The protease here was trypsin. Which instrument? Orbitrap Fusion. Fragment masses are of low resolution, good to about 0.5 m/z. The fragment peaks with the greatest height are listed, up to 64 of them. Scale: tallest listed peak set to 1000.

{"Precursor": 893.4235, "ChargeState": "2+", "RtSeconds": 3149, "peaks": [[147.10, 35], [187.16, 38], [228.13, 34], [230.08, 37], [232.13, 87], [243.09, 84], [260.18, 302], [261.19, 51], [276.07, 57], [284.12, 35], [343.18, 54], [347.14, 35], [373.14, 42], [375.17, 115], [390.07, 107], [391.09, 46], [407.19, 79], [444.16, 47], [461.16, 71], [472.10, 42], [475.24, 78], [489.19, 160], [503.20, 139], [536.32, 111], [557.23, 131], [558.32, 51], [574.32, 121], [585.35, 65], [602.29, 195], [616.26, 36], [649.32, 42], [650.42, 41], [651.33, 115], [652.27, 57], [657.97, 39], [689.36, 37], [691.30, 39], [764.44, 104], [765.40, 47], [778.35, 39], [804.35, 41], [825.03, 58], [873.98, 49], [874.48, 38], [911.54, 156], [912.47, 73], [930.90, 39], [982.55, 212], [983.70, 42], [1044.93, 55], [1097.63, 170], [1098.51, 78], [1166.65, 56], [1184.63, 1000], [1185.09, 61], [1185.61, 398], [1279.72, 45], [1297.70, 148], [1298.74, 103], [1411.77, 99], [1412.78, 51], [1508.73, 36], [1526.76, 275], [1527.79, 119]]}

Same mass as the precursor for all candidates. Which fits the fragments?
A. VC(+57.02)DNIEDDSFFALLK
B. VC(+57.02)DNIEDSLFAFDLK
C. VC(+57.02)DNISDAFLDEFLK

C = VC(+57.02)DNISDAFLDEFLK.

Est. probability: 99%
Interpreted peaks:
147.10 y1
232.13 a2
243.09 b2-NH3 or y2-NH3
260.18 y2 or b2
347.14 a3
375.17 b3
407.19 y3
461.16 a4
472.10 b4-NH3
489.19 b4
536.32 y4
574.32 a5
585.35 b5-NH3
602.29 b5
649.32 y11++
651.33 y5
652.27 y5 13C
689.36 b6
764.44 y6
765.40 y6 13C
804.35 b7
911.54 y7
912.47 y7 13C
982.55 y8
983.70 y8 13C
1097.63 y9
1098.51 y9 13C
1166.65 y10-H2O
1184.63 y10
1279.72 y11-H2O
1297.70 y11
1298.74 y11 13C
1411.77 y12
1412.78 y12 13C
1526.76 y13
1527.79 y13 13C